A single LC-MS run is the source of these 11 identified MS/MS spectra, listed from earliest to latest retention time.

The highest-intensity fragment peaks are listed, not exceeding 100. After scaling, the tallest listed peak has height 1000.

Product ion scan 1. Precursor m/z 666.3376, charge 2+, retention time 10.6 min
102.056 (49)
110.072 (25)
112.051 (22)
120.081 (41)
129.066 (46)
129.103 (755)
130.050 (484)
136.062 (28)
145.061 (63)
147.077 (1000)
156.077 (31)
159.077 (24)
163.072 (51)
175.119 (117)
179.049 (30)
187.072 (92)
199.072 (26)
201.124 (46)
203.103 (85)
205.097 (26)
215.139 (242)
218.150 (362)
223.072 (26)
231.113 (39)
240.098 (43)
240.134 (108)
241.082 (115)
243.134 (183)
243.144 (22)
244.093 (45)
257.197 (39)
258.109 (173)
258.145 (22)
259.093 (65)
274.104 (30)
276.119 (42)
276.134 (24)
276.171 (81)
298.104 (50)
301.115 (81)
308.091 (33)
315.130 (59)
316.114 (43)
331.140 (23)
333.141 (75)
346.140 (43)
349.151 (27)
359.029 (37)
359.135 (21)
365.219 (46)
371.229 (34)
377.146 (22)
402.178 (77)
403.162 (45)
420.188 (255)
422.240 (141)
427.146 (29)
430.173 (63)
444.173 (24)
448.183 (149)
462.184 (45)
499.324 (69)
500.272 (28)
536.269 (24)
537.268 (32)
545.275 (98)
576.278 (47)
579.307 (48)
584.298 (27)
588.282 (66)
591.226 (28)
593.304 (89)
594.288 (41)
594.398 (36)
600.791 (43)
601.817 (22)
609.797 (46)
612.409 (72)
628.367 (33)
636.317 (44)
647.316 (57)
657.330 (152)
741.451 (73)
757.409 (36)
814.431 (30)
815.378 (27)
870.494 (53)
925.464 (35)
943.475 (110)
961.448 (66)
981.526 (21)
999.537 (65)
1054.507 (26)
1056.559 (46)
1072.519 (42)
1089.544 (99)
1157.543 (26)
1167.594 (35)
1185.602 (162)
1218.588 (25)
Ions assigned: 147.08 [y1] | 276.12 [y2] | 333.14 [y3] | 462.18 [y4] | 591.23 [y5] | 961.45 [y8] | 1089.54 [y9] | 545.28 [y9^2+] | 1218.59 [y10] | 609.80 [y10^2+] | 243.13 [b2] | 371.23 [b3] | 499.32 [b4] | 612.41 [b5] | 741.45 [b6] | 870.49 [b7] | 999.54 [b8] | 500.27 [b8^2+] | 1056.56 [b9] | 1185.60 [b10] | 593.30 [b10^2+] | 129.07 [y1-H2O] | 130.05 [y1-NH3] | 258.11 [y2-H2O] | 259.09 [y2-NH3] | 315.13 [y3-H2O] | 316.11 [y3-NH3] | 444.17 [y4-H2O] | 1072.52 [y9-NH3] | 536.27 [y9-H2O^2+] | 600.79 [y10-H2O^2+] | 594.40 [b5-H2O] | 981.53 [b8-H2O] | 1167.59 [b10-H2O] | 584.30 [b10-H2O^2+] | 215.14 [a2] | 657.33 [parent-H2O^2+] | 159.08 [EG-CO internal] | 187.07 [EG internal] | 240.13 [EK-H2O internal] | 257.20 [KK internal] | 258.15 [EK internal] | 102.06 [imm E]
Possible peptides:
#1 IEKKLEEEGEQ, very strong
Modifications: none | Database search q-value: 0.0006 | Organism: Mus musculus | Observed mass: 1330.661 Da | Order not fixed by the main ion series: none

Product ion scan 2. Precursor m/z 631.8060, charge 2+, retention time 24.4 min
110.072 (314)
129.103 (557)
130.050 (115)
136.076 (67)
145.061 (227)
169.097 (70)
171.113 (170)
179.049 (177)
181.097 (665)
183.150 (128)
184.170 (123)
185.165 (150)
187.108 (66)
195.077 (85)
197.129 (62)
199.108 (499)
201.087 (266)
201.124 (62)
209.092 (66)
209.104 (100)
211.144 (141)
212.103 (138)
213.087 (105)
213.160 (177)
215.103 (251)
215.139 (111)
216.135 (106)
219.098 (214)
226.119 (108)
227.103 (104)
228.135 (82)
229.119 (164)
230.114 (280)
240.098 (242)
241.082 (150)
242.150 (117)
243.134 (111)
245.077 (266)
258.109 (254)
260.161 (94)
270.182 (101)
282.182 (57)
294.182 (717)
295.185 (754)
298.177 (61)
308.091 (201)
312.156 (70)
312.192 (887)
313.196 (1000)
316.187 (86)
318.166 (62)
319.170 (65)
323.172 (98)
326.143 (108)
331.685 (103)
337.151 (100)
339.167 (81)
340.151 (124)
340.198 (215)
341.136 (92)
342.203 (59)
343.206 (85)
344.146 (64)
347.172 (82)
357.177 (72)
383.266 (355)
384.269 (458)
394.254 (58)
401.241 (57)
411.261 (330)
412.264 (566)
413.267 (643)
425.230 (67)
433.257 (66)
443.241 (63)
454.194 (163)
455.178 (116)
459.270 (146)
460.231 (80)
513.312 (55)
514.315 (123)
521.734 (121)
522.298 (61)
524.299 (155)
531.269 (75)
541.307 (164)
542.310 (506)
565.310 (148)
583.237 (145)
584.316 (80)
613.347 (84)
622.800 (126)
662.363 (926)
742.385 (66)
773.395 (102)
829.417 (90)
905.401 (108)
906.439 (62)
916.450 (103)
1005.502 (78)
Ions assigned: 340.20 [y3] | 565.31 [y5] | 662.36 [y6] | 331.69 [y6^2+] | 906.44 [y8] | 1005.50 [y9] | 258.11 [b2] | 357.18 [b3] | 323.17 [y6-NH3^2+] | 773.40 [y7-H2O] | 240.10 [b2-H2O] | 241.08 [b2-NH3] | 339.17 [b3-H2O] | 340.15 [b3-NH3] | 454.19 [b4-H2O] | 455.18 [b4-NH3] | 583.24 [b5-H2O] | 905.40 [b8-H2O] | 521.73 [b9-H2O^2+] | 230.11 [a2] | 622.80 [parent-H2O^2+] | 344.15 [EVD internal] | 460.23 [PPQH internal] | 531.27 [PPQHA internal] | 110.07 [imm H]
Possible peptides:
#1 QEVDEPPQHAL, very strong
Modifications: none | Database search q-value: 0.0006 | Organism: Mus musculus | Observed mass: 1261.597 Da | Order not fixed by the main ion series: Q1-E2, D4-E5, P7-Q8, H9-L11

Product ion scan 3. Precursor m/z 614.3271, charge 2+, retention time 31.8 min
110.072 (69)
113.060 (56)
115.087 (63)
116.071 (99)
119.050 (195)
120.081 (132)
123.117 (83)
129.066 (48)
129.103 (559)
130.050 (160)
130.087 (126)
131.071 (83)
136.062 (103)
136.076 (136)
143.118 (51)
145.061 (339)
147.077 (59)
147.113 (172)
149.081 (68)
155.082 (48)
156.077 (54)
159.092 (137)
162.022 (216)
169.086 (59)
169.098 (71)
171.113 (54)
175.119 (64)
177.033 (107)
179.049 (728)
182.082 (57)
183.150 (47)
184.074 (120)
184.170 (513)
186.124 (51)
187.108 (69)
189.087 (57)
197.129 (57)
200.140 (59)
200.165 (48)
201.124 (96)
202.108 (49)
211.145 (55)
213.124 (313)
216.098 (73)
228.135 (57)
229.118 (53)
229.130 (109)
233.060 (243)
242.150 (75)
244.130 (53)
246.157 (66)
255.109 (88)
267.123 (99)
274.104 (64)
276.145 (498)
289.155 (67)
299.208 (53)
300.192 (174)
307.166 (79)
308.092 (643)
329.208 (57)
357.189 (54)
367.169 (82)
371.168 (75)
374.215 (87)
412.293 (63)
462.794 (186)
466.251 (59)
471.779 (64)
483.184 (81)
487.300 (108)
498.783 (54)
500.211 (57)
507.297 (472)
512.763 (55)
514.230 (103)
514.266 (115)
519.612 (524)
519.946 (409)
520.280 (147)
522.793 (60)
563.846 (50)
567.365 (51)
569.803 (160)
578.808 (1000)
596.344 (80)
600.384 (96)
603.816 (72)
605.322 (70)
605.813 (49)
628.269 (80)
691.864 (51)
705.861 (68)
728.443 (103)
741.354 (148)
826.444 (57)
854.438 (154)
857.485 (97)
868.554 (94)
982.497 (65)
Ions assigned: 246.16 [y2] | 374.22 [y3] | 487.30 [y4] | 600.38 [y5] | 728.44 [y6] | 857.49 [y7] | 507.30 [y8^2+] | 371.17 [b3] | 500.21 [b4] | 628.27 [b5] | 741.35 [b6] | 854.44 [b7] | 982.50 [b8] | 569.80 [b9^2+] | 229.13 [y2-NH3] | 357.19 [y3-NH3] | 498.78 [y8-NH3^2+] | 483.18 [b4-NH3] | 826.44 [a7] | 605.32 [parent-H2O^2+] | 605.81 [parent-NH3^2+]
Possible peptides:
#1 (+42.01)-GDREQLLQRA, very strong
Modifications: acetylation on the N-terminus | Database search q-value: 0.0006 | Organism: Mus musculus | Observed mass: 1226.640 Da | Order not fixed by the main ion series: G1-D2

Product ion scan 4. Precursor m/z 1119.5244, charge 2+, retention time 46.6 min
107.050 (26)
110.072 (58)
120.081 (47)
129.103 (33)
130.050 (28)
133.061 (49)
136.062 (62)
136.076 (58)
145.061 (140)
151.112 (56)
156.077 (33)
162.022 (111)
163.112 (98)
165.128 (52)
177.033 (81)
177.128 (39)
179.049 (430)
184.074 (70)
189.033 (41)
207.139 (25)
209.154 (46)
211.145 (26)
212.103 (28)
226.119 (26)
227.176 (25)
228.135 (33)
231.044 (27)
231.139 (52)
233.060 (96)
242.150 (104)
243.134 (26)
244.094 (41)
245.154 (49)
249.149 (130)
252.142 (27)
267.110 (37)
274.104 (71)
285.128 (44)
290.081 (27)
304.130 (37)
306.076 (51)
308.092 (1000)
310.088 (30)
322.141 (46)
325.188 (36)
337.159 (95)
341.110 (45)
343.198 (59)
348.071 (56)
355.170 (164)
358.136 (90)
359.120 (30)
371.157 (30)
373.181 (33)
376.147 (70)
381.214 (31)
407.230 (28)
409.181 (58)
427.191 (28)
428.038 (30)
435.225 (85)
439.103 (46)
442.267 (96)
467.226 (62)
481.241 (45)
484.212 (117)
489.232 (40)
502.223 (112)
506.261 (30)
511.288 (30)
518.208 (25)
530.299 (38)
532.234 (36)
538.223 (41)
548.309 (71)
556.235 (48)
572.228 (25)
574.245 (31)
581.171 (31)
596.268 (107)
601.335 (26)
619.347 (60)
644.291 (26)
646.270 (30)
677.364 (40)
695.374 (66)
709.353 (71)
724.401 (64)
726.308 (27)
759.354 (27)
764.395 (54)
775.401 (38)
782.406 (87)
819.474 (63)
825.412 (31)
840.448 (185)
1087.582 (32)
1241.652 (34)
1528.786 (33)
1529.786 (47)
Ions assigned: 133.06 [y1] | 376.15 [y3] | 489.23 [y4] | 481.24 [b5] | 695.37 [b7] | 782.41 [b8] | 358.14 [y3-H2O] | 359.12 [y3-NH3] | 677.36 [b7-H2O] | 764.40 [b8-H2O]
Possible peptides:
#1 PGPTQTLSPNGENNNDIIQDN, strong
Modifications: none | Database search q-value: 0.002 | Organism: Mus musculus | Observed mass: 2237.034 Da | Order not fixed by the main ion series: P1-Q5, T6-L7, P9-I17, Q19-D20

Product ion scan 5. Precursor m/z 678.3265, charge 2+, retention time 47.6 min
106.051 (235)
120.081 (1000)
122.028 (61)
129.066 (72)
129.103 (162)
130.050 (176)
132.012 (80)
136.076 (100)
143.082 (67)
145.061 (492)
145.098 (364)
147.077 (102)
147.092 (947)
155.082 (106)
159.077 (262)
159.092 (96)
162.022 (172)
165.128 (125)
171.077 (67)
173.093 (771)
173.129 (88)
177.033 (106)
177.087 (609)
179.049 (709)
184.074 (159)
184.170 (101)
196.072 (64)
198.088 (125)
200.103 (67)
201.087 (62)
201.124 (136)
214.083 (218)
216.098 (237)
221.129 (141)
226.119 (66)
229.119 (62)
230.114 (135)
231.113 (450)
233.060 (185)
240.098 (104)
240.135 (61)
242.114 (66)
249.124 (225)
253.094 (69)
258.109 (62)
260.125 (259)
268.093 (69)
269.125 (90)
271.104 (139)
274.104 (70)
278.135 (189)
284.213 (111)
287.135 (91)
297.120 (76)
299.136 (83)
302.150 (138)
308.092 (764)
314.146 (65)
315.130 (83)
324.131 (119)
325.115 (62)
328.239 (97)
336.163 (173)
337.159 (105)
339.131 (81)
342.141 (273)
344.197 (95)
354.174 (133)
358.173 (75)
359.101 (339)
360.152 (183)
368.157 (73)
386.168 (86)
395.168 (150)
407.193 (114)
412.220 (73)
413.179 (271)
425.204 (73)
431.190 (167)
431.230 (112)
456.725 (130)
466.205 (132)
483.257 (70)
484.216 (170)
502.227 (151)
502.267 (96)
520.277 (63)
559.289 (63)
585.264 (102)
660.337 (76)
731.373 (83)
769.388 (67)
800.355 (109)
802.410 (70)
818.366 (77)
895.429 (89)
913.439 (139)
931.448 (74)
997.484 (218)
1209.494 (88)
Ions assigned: 106.05 [y1] | 177.09 [y2] | 278.14 [y3] | 425.20 [y4] | 145.06 [b2] | 360.15 [b5] | 431.19 [b6] | 502.23 [b7] | 818.37 [b10] | 931.45 [b11] | 159.08 [y2-H2O] | 260.13 [y3-H2O] | 407.19 [y4-H2O] | 520.28 [y5-H2O] | 214.08 [b3-H2O] | 271.10 [b4-H2O] | 342.14 [b5-H2O] | 413.18 [b6-H2O] | 484.22 [b7-H2O] | 585.26 [b8-H2O] | 800.36 [b10-H2O] | 913.44 [b11-H2O] | 198.09 [SGA-H2O internal] | 200.10 [GAA internal] | 216.10 [SGA internal] | 287.14 [SGAA internal] | 120.08 [imm F]
Possible peptides:
#1 GSSGAAATQSLFTAS, very strong
Modifications: none | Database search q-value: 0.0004 | Organism: Mus musculus | Observed mass: 1354.638 Da | Order not fixed by the main ion series: G1-S2, S3-A5, T8-S10

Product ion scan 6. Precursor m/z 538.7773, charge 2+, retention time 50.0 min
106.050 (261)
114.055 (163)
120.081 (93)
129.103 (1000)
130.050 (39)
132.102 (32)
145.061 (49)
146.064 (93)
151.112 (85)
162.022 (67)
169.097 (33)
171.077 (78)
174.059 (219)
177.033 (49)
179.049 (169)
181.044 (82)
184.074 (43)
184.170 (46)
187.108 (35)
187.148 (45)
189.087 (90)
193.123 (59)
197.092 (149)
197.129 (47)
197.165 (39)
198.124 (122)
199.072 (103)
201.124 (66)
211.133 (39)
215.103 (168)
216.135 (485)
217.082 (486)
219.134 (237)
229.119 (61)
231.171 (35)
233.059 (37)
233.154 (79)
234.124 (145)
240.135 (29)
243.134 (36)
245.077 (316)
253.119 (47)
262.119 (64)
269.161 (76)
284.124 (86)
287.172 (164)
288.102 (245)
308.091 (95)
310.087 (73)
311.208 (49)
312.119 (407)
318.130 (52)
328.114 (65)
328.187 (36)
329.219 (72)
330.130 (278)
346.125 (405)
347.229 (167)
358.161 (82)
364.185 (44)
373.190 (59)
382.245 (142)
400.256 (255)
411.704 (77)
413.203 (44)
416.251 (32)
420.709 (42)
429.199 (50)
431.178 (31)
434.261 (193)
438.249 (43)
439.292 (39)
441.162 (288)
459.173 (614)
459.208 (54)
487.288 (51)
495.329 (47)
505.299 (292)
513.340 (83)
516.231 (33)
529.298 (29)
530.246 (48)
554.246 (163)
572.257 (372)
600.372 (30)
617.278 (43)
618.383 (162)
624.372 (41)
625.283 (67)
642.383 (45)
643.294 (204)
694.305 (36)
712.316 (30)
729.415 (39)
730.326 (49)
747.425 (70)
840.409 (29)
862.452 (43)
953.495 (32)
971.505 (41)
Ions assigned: 106.05 [y1] | 219.13 [y2] | 347.23 [y3] | 434.26 [y4] | 505.30 [y5] | 618.38 [y6] | 747.43 [y7] | 862.45 [y8] | 114.06 [b1] | 215.10 [b2] | 330.13 [b3] | 459.17 [b4] | 572.26 [b5] | 643.29 [b6] | 730.33 [b7] | 971.51 [b9] | 201.12 [y2-H2O] | 329.22 [y3-H2O] | 416.25 [y4-H2O] | 487.29 [y5-H2O] | 600.37 [y6-H2O] | 729.42 [y7-H2O] | 197.09 [b2-H2O] | 312.12 [b3-H2O] | 441.16 [b4-H2O] | 554.25 [b5-H2O] | 625.28 [b6-H2O] | 712.32 [b7-H2O] | 840.41 [b8-H2O] | 420.71 [b8-H2O^2+] | 953.50 [b9-H2O] | 187.11 [a2] | 431.18 [a4] | 189.09 [TD-CO internal] | 198.12 [SK-H2O internal] | 199.07 [TD-H2O internal] | 216.14 [SK internal] | 217.08 [TD internal] | 243.13 [EL internal] | 245.08 [DE internal] | 269.16 [ASK-H2O internal] | 287.17 [ASK internal] | 328.11 [TDE-H2O internal] | 346.13 [TDE internal] | 358.16 [DEL internal] | 400.26 [LASK internal] | 429.20 [DELA internal] | 459.21 [TDEL internal]
Possible peptides:
#1 (+42.01)-ATDELASKLS, very strong
Modifications: acetylation on the N-terminus | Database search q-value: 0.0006 | Organism: Mus musculus | Observed mass: 1075.540 Da | Order not fixed by the main ion series: none

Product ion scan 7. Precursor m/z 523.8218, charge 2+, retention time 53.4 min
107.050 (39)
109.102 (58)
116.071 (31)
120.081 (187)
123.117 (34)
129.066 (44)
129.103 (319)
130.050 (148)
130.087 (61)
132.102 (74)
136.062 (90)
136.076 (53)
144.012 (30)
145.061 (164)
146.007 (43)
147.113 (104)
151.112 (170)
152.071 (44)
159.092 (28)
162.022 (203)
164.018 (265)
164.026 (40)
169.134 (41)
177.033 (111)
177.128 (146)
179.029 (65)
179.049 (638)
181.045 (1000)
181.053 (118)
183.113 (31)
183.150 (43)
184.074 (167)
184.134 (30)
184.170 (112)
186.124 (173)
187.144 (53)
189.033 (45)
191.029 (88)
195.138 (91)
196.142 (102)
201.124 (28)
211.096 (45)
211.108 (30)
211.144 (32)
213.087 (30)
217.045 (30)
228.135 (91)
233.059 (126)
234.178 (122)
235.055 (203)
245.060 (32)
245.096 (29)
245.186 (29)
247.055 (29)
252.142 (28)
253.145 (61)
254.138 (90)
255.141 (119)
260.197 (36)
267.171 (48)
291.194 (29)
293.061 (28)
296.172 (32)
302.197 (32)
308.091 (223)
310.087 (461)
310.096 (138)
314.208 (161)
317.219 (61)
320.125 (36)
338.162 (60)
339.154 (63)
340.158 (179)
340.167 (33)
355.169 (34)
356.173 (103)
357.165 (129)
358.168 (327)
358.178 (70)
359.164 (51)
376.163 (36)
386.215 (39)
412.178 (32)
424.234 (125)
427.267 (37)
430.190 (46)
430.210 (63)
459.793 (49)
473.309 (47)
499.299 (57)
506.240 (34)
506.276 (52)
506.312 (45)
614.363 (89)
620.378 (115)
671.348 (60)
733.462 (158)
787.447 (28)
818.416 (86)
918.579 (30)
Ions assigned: 147.11 [y1] | 260.20 [y2] | 317.22 [y3] | 473.31 [y5] | 620.38 [y6] | 733.46 [y7] | 918.58 [y9] | 459.79 [y9^2+] | 129.07 [b2] | 427.27 [b5] | 787.45 [b9] | 129.10 [y1-H2O] | 130.09 [y1-NH3] | 296.17 [b4-H2O] | 120.08 [imm F]
Possible peptides:
#1 GAGKLFGVGLK, strong
Modifications: none | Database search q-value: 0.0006 | Organism: Mus musculus | Observed mass: 1045.629 Da | Order not fixed by the main ion series: G1-A2, G3-K4, G7-V8

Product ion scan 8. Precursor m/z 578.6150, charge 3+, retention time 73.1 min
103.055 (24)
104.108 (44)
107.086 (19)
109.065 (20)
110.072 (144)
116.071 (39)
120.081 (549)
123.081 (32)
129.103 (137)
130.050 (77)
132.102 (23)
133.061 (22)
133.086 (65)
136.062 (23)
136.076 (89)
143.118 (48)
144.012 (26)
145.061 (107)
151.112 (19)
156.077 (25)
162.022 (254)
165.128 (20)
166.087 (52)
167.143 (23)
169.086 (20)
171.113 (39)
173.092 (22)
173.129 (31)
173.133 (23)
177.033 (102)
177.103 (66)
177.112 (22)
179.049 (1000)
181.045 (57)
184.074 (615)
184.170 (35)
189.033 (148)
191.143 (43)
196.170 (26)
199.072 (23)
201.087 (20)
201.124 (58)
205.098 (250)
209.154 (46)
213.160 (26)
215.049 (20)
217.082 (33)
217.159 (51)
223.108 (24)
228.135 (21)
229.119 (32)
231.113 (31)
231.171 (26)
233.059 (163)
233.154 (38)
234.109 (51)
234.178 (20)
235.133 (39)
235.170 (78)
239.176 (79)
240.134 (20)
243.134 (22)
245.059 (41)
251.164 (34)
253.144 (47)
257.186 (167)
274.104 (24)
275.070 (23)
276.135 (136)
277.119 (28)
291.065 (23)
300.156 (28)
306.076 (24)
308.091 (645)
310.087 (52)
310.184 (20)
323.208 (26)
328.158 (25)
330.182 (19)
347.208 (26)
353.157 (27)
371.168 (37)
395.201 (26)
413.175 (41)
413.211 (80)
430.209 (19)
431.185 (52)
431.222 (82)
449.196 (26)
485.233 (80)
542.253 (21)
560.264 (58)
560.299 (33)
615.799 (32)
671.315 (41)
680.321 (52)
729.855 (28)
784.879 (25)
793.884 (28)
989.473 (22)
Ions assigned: 133.06 [y1] | 234.11 [y2] | 371.17 [y3] | 615.80 [y11^2+] | 680.32 [y12^2+] | 729.86 [y13^2+] | 793.88 [y15^2+] | 205.10 [b2] | 276.14 [b3] | 217.08 [y2-NH3] | 353.16 [y3-H2O] | 671.32 [y12-H2O^2+] | 784.88 [y15-H2O^2+] | 177.10 [a2] | 228.14 [GAV internal] | 300.16 [AVE internal] | 110.07 [imm H] | 120.08 [imm F]
Possible peptides:
#1 FGAVEAISDRTCIHTN, very strong
Modifications: none | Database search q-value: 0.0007 | Organism: Mus musculus | Observed mass: 1732.823 Da | Order not fixed by the main ion series: A6-I13

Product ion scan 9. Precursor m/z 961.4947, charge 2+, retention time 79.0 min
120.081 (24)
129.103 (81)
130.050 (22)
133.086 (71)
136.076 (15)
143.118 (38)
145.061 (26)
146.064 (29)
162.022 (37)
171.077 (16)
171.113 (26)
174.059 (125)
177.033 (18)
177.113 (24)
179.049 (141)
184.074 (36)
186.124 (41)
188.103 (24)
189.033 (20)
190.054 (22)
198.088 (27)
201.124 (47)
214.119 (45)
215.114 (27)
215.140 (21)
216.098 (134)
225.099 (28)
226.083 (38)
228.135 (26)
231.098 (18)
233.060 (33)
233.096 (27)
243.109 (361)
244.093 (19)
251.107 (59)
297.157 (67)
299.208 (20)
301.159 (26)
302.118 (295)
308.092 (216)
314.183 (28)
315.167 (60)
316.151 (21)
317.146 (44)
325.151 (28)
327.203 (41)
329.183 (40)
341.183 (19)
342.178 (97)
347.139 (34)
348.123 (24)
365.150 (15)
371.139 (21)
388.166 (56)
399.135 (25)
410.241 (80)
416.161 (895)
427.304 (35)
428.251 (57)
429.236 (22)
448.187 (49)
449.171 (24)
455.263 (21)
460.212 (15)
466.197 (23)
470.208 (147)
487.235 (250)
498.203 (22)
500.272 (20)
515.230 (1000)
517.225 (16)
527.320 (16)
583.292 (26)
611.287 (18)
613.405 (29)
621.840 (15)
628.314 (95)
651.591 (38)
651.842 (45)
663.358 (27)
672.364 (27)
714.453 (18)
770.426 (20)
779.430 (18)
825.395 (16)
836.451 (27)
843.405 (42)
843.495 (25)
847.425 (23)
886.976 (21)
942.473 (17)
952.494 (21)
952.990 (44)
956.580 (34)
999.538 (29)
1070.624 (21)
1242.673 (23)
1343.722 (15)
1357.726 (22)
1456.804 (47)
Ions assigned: 251.11 [y2] | 365.15 [y3] | 466.20 [y4] | 186.12 [b2] | 299.21 [b3] | 427.30 [b4] | 613.41 [b6] | 714.45 [b7] | 843.50 [b8] | 956.58 [b9] | 1070.62 [b10] | 1242.67 [b12] | 621.84 [b12^2+] | 1343.72 [b13] | 672.36 [b13^2+] | 1456.80 [b14] | 779.43 [b15^2+] | 836.45 [b16^2+] | 886.98 [b17^2+] | 233.10 [y2-H2O] | 347.14 [y3-H2O] | 348.12 [y3-NH3] | 448.19 [y4-H2O] | 449.17 [y4-NH3] | 663.36 [b13-H2O^2+] | 770.43 [b15-H2O^2+] | 952.49 [parent-H2O^2+] | 952.99 [parent-NH3^2+]
Possible peptides:
#1 KGIKSVTELNGDTITNTM, strong
Modifications: none | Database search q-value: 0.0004 | Organism: Mus musculus | Observed mass: 1920.975 Da | Order not fixed by the main ion series: K1-G2, S5-V6, G11-D12

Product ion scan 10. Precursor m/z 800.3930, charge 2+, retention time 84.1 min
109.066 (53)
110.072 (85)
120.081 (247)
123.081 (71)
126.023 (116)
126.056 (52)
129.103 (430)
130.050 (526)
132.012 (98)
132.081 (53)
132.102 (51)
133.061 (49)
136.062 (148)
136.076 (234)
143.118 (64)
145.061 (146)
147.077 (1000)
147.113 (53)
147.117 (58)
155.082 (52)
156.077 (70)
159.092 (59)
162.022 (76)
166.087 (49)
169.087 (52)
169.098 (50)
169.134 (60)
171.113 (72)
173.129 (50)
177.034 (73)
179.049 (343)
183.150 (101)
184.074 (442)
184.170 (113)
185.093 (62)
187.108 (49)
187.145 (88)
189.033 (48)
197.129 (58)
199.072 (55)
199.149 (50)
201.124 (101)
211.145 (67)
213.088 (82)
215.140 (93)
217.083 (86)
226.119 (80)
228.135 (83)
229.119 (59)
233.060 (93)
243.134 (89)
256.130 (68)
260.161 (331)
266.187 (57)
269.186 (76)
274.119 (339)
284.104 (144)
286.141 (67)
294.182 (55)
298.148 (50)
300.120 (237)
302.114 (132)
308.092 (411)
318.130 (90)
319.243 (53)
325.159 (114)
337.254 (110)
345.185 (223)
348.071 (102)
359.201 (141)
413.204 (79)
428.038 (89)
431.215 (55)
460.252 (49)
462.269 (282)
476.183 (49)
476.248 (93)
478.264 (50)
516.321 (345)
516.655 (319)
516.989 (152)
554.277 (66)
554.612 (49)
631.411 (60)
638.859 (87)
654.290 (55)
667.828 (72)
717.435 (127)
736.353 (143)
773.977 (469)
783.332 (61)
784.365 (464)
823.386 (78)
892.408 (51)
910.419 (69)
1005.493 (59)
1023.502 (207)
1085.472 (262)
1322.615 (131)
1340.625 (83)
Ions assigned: 147.08 [y1] | 260.16 [y2] | 736.35 [b6] | 823.39 [b7] | 910.42 [b8] | 1023.50 [b9] | 1340.63 [b12] | 130.05 [y1-NH3] | 243.13 [y2-NH3] | 892.41 [b8-H2O] | 1005.49 [b9-H2O] | 1322.62 [b12-H2O] | 300.12 [SET-H2O internal] | 318.13 [SET internal] | 431.22 [ISET internal] | 136.08 [imm Y]
Possible peptides:
#1 KSEDYLSSISETIQ, strong
Modifications: none | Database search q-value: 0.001 | Organism: Mus musculus | Observed mass: 1598.771 Da | Order not fixed by the main ion series: K1-L6, S10-T12

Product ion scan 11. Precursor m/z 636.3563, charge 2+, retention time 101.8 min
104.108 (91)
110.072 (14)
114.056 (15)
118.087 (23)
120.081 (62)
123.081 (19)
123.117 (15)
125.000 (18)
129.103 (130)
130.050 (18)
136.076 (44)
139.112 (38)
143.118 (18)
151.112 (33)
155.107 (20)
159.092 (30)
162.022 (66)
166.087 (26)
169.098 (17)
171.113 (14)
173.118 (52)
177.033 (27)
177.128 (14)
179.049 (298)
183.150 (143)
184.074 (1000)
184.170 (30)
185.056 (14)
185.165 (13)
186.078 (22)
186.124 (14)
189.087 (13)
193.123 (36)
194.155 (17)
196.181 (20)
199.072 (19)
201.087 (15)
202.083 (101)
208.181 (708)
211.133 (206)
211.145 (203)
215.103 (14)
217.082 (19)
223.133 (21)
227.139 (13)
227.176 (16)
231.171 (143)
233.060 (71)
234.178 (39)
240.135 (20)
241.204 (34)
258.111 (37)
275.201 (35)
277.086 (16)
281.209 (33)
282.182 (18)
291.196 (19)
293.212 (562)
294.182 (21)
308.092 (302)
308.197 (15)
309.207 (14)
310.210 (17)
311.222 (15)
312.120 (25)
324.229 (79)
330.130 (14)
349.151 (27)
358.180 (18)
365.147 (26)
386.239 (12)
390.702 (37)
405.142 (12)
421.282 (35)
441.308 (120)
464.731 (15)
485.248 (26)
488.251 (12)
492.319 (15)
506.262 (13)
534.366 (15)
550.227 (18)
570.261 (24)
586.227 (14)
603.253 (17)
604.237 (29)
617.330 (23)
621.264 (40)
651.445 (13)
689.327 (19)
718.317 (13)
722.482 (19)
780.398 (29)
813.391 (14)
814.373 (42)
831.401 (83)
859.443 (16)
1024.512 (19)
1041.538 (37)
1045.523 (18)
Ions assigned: 118.09 [y1] | 231.17 [y2] | 441.31 [y4] | 651.45 [y6] | 722.48 [y7] | 202.08 [b2] | 365.15 [b3] | 550.23 [b5] | 621.26 [b6] | 718.32 [b7] | 831.40 [b8] | 1041.54 [b10] | 184.07 [b2-H2O] | 185.06 [b2-NH3] | 405.14 [b4-NH3] | 603.25 [b6-H2O] | 604.24 [b6-NH3] | 813.39 [b8-H2O] | 814.37 [b8-NH3] | 1024.51 [b10-NH3] | 282.18 [APL internal] | 308.20 [PLP internal] | 324.23 [LPL internal] | 349.15 [YGQ internal] | 421.28 [PLPL internal] | 534.37 [PLPLL internal] | 136.08 [imm Y]
Possible peptides:
#1 SNYGQAPLPLLV, very strong
Modifications: none | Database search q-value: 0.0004 | Organism: Mus musculus | Observed mass: 1270.698 Da | Order not fixed by the main ion series: S1-N2, G4-Q5, P9-L10

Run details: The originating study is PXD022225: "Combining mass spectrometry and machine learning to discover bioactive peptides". The biological source of the sample is Mus musculus. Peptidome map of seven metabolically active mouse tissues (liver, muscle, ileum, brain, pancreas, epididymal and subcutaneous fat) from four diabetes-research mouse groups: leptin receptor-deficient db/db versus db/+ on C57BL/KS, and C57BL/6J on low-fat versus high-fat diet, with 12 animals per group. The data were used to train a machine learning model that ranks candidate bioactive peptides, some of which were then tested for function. No protease digestion was performed before the peptides were measured. The experiment used HCD for fragmentation.